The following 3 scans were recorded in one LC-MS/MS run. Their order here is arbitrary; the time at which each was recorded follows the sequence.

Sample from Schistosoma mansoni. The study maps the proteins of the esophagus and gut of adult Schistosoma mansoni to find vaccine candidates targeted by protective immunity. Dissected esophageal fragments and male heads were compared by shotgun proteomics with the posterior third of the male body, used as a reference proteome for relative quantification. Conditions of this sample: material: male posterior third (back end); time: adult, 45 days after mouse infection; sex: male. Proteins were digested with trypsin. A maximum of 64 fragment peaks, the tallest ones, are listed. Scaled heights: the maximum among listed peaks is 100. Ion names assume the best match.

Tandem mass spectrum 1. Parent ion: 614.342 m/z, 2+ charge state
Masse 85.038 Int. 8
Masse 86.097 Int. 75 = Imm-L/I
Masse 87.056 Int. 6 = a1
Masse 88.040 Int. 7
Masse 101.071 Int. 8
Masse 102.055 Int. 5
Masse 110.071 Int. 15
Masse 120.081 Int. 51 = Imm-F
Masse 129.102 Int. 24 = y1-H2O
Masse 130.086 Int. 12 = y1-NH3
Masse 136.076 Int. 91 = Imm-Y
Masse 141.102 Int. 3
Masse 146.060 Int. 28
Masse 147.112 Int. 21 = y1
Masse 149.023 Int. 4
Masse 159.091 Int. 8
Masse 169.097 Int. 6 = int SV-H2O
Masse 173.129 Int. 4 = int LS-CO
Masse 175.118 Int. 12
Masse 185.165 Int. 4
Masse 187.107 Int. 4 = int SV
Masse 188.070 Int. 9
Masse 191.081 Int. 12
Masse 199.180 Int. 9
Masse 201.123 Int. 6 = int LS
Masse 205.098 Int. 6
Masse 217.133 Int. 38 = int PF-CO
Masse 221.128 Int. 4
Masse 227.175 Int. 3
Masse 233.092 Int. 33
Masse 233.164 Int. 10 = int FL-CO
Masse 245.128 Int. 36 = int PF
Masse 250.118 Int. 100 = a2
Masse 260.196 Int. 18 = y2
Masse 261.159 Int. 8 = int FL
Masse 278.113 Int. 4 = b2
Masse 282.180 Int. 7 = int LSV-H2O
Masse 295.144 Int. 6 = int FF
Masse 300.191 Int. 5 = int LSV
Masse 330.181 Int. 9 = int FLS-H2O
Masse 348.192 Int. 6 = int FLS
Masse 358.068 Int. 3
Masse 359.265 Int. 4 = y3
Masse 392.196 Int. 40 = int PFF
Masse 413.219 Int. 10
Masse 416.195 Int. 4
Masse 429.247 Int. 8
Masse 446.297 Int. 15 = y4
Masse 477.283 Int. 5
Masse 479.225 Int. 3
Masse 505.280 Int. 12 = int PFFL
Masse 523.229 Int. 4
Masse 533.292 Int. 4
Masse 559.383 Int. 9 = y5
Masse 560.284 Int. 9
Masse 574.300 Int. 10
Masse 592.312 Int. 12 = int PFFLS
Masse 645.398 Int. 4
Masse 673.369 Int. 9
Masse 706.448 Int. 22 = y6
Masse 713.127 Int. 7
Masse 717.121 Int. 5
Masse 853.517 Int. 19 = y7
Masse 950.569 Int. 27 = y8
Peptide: NYPFFLSVLK
Confidence: 99%
Eluted at 159.7 min

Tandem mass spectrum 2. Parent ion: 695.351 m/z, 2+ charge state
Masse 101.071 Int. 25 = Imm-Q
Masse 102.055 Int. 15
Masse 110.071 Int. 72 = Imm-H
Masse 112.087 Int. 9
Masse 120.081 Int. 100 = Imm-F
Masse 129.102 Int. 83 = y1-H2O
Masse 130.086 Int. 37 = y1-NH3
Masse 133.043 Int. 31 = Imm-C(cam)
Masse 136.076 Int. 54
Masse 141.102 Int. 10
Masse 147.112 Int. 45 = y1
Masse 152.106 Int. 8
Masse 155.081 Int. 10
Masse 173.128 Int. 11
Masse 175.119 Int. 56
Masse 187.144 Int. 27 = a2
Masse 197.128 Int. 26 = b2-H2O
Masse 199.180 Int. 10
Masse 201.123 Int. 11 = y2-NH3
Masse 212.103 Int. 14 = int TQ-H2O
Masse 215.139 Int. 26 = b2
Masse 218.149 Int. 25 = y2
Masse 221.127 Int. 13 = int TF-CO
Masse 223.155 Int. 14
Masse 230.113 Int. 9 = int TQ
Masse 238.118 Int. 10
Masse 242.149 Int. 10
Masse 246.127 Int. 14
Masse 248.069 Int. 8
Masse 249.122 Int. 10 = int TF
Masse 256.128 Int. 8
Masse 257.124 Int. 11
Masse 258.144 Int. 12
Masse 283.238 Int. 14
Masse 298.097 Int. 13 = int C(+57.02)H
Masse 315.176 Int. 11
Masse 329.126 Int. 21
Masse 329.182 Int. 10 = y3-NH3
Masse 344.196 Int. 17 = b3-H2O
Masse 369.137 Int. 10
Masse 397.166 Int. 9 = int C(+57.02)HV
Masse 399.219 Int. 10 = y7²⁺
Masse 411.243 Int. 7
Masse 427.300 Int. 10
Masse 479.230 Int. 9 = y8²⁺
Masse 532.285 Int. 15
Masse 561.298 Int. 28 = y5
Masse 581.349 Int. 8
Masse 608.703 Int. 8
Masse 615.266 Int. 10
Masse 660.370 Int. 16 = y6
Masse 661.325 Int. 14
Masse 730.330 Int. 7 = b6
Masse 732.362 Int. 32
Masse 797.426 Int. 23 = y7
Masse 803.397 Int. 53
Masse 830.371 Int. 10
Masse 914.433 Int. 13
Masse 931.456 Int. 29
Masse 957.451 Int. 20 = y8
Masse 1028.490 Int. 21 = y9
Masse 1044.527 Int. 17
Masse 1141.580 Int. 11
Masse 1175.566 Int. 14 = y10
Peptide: LTFAC(+57.02)HVNTQAK
Confidence: 99%
Eluted at 37.9 min

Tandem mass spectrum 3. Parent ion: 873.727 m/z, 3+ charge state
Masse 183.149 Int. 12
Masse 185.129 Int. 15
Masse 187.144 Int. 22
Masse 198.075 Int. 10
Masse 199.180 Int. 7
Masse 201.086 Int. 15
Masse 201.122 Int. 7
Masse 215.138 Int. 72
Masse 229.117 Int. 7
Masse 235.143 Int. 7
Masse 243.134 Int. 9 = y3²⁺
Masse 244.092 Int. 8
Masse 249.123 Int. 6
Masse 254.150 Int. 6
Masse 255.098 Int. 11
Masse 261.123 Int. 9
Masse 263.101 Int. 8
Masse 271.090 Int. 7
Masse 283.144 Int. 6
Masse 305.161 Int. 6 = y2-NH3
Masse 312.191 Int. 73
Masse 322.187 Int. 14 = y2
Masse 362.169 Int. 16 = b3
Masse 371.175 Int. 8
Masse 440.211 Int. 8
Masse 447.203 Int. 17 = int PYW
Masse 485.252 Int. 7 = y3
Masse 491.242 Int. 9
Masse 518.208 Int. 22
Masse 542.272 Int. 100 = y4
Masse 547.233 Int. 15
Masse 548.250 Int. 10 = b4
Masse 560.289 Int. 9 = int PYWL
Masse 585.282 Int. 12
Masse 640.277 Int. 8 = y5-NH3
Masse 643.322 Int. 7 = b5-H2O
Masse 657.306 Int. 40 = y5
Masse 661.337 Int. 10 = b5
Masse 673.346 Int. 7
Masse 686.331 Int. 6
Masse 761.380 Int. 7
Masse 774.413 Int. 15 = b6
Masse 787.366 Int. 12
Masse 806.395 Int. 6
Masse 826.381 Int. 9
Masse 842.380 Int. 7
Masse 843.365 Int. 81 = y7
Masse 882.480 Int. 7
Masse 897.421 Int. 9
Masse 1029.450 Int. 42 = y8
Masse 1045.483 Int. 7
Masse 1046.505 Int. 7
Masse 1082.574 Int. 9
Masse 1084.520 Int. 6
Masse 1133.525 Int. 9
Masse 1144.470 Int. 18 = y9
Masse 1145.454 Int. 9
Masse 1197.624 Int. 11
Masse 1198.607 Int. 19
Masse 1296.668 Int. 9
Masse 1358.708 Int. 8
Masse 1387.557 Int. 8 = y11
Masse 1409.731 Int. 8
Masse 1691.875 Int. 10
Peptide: TPYWLIANSWNEDWGEN(+0.98)GYFR
Confidence: 99%
Eluted at 198.7 min